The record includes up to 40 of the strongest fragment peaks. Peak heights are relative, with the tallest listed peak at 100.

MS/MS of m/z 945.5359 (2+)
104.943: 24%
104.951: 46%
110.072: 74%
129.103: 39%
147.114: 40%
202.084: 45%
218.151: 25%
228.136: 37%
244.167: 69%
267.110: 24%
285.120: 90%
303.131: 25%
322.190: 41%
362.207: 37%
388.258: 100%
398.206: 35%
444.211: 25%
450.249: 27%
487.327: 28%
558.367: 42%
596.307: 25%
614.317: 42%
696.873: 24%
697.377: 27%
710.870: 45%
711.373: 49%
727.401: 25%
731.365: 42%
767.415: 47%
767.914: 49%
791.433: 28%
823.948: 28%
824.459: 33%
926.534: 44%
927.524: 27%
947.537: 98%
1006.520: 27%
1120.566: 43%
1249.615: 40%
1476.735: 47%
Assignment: IAHQVVDHVHFHLIPK
Conf.: highly likely
Other candidates: none
Molecular formula: C89H136N26O20
Theoretical neutral mass: 1889.0424 Da
Mass error: +7.8 ppm
Share of listed intensity explained: 31%
Cleavages seen: 6 of 15
From protein: Adenosine 5'-monophosphoramidase HNT1 (HNT1, Q59WG0)
Protein positions: 97-112
Observed mass: 1889.057 Da
Order not fixed by the main ion series: I1-H3, V5-H12
Peak identities: 110.07 [Imm-H]; 244.17 [y2]; 767.91 [b13^2 iso1]; 711.37 [b12^2 iso1]; 767.42 [b13^2]; 710.87 [b12^2]; 322.19 [b3]; 147.11 [y1]; 129.10 [y1-18]; 823.95 [b14^2]; 450.25 [b4]
Probable co-eluting peptide: NSTINLENSQTNTLNTK (2+), giving 202.08 [b2]; 303.13 [b3]; 362.21 [y3]; 791.43 [y7]; 1006.52 [y9]; 1120.57 [y10]; 1249.62 [y11]; 1476.74 [y13]

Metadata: Sample organism: Candida albicans. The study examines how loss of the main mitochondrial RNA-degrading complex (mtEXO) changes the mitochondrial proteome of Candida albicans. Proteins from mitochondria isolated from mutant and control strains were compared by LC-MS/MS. Digestion enzyme: trypsin. These are HCD spectra acquired on LTQ Orbitrap Elite.